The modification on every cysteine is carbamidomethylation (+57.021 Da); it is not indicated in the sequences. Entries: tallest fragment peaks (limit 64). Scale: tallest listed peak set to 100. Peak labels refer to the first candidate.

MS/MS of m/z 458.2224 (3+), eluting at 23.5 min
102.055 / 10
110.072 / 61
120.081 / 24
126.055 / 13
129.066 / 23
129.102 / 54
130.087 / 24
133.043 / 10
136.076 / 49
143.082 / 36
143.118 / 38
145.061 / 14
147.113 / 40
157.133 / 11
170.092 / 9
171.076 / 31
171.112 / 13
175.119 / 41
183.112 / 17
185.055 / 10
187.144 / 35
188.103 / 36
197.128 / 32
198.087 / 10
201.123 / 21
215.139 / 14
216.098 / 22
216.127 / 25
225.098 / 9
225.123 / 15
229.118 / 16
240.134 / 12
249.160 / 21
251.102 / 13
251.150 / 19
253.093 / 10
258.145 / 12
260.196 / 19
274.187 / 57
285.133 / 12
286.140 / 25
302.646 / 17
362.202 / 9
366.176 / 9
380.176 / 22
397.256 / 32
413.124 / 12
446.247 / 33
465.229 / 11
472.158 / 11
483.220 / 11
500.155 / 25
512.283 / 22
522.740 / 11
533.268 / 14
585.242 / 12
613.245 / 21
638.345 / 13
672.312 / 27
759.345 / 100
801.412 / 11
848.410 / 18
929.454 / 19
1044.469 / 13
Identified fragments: y1 +K 147.113; y2 +L 260.196; y3 +H 397.256; y4 +D 512.283; y5 +C 672.312; y6 +S 759.345; y6^2+ 380.176; y8 +GL 929.454; y8^2+ 465.229; y9 +D 1044.469; y9^2+ 522.740; b2 +NT 216.098; y1-H2O 129.102; y1-NH3 130.087; b2-H2O 198.087; b5-H2O 483.220; a2 188.103; internal GLS-H2O 240.134; internal GLS 258.145; internal LDG 286.140; internal DHL 366.176; internal CDH 413.124; internal SCDH 500.155; H immonium 110.072; C(cam) immonium 133.043
Top candidate: NTLDGLSCDHLK
Est. probability: 99%
Modifications: only the fixed ones
Formula: C56H93N17O21S
Monoisotopic mass: 1371.6453 Da
Error: +0.1 ppm
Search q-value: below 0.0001
Neutral mass: 1371.645 Da
Order not shown by the fragments: N1-T2, G5-L6

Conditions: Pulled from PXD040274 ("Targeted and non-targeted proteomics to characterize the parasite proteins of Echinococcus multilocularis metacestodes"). Derived from Echinococcus multilocularis. Protease used: trypsin. Fragmentation used: HCD.